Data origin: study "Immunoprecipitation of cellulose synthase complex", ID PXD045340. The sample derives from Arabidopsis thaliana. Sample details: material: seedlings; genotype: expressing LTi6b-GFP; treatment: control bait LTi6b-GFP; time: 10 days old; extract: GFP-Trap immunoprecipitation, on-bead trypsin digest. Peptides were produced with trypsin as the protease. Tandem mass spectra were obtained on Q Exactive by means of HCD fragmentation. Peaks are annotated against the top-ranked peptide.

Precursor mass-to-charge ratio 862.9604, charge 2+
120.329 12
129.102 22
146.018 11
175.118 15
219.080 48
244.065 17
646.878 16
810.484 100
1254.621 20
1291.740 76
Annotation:
175.118: y_1
219.080: b_2
810.484: y_7
1291.740: y_13
Possible sequences:
1. M(ox)ASQPAGGAKPPTVQIR | 90%
PTMs: oxidation on M1
Intensity explained: 71%
Bond coverage: 4 of 16
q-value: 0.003
Protein's organism: Arabidopsis thaliana
Order taken from the database: M1-A2, S3-Q4, P5-K10, P11-I16